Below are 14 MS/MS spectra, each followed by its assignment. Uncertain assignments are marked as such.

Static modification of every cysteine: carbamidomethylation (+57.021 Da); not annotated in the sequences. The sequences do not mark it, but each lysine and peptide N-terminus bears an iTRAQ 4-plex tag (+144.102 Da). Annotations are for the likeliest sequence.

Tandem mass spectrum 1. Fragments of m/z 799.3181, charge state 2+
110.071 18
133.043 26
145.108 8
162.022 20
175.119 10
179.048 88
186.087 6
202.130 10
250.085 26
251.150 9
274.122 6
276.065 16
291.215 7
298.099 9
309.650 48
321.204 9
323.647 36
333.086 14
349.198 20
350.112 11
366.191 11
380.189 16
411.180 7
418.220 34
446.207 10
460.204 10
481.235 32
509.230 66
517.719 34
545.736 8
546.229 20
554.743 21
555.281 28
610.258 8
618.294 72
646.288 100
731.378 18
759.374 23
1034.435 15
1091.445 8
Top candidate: not identified

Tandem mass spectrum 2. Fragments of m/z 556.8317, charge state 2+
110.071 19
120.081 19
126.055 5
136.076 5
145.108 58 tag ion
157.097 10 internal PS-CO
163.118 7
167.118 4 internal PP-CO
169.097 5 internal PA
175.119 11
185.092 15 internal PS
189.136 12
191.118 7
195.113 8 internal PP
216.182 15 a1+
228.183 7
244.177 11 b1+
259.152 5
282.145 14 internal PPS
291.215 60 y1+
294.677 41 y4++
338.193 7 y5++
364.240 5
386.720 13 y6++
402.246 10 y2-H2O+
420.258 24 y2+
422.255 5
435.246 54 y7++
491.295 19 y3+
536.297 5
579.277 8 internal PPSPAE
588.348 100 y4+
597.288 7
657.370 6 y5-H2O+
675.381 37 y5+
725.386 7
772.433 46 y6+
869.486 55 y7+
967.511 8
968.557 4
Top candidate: VPPSPAEK
Estimated confidence: almost certain, 98%
Mods: only the fixed ones
Calculated monoisotopic mass: 1111.6481 Da
Matched intensity: 82%
Bond coverage: 7 of 7
Stretches of unproven order: none

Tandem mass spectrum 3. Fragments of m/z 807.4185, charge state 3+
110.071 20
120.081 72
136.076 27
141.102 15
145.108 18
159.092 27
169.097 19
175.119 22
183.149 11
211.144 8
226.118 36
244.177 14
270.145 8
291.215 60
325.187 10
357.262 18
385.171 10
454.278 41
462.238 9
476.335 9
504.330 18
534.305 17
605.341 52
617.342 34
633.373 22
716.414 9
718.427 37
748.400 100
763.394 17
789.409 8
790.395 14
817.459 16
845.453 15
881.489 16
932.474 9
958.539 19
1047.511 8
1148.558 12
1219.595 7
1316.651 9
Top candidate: no reliable match

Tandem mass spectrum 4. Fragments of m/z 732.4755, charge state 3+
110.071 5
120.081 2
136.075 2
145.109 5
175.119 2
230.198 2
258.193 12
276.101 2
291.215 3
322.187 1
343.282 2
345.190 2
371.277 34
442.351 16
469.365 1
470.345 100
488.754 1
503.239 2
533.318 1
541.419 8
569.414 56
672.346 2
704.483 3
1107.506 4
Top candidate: not identified

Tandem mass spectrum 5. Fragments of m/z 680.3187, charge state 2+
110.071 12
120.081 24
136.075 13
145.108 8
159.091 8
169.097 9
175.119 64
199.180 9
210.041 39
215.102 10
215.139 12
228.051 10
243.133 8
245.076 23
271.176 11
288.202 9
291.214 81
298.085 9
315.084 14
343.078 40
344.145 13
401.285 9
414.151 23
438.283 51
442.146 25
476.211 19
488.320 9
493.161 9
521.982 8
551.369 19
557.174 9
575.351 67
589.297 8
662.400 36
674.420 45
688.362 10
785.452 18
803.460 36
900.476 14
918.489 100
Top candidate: none found

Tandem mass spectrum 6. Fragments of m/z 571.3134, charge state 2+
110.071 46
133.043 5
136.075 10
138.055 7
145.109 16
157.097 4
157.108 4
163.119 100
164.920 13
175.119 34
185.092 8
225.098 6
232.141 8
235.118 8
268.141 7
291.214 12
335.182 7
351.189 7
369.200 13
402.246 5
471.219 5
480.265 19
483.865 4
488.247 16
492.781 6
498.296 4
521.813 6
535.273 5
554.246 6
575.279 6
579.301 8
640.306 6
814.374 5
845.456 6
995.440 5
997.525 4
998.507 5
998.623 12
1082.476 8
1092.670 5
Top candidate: not identified

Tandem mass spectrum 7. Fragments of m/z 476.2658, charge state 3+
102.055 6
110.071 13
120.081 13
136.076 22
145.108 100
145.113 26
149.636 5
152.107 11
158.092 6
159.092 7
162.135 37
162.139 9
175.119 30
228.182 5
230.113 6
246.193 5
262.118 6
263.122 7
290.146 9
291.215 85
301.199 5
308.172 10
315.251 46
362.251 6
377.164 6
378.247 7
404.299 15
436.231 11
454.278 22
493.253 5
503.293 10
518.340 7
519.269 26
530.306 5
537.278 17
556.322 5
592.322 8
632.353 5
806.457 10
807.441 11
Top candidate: no peptide assigned

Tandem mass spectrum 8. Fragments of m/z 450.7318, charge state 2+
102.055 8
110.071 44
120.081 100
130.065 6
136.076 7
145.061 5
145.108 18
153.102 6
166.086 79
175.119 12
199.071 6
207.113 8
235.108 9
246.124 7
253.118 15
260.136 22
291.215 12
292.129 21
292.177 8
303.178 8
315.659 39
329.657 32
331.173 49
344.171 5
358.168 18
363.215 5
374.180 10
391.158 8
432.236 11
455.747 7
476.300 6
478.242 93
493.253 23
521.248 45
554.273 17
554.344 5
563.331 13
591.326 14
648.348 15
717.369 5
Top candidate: not identified

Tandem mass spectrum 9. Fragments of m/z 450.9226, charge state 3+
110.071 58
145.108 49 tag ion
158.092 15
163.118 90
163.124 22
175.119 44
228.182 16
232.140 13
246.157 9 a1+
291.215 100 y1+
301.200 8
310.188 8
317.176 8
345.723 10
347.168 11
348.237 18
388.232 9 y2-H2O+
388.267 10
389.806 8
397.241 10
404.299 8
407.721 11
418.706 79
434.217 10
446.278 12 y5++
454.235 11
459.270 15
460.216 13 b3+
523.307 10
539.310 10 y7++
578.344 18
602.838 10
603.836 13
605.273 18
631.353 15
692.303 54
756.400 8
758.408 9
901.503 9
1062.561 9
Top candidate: EADNVKDK
Estimated confidence: about even, 40%
Alternative assignments: anything else - about even, 60%

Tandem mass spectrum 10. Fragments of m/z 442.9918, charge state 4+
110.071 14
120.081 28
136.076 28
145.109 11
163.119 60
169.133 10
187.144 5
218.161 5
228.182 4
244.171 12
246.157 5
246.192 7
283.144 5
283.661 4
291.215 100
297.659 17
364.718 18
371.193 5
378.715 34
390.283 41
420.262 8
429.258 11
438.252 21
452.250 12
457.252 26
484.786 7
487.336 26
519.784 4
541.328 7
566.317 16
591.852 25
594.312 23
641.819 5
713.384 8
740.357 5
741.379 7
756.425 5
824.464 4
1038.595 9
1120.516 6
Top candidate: not identified

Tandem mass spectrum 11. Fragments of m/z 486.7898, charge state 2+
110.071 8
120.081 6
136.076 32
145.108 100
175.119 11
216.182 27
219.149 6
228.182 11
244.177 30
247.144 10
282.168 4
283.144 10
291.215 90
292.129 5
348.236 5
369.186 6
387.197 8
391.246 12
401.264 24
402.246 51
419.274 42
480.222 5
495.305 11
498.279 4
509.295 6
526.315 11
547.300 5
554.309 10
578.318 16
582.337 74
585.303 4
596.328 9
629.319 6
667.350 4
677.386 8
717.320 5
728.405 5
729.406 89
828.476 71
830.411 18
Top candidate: unidentified

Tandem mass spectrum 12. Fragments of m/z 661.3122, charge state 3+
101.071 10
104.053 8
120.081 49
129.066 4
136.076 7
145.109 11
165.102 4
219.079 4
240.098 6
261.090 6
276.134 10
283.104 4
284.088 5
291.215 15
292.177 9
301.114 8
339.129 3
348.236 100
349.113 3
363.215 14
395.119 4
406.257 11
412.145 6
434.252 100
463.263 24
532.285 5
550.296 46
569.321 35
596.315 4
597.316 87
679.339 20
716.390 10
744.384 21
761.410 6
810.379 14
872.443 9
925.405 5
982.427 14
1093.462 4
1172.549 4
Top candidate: not identified

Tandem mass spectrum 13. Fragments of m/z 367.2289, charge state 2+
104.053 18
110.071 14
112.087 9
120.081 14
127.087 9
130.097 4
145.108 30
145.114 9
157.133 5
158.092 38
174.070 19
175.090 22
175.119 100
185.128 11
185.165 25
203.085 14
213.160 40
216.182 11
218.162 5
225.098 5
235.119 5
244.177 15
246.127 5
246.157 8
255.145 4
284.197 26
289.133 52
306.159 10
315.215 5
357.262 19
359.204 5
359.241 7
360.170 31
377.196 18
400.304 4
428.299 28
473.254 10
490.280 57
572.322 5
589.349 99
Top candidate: unidentified

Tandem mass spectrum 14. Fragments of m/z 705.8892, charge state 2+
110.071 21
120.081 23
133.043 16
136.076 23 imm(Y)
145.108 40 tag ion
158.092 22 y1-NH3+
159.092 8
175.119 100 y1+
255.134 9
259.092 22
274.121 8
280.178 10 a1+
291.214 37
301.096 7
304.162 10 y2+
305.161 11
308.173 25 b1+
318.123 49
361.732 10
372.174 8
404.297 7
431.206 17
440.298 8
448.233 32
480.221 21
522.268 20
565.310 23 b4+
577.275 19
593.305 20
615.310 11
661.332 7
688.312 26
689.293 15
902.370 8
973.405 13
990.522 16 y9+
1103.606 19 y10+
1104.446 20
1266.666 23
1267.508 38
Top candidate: YLGSTQLLSER
Estimated confidence: more likely than not, 80%
Alternative assignments: anything else - less likely, 20%

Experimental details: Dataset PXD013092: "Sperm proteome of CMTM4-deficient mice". The sample was obtained from Mus musculus. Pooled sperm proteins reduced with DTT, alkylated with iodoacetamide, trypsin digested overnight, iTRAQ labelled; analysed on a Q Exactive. Recorded for this sample: material: sperm; itraq mix: Cmtm4 knockout and wild type. Protease used: trypsin. These spectra were measured on Q Exactive.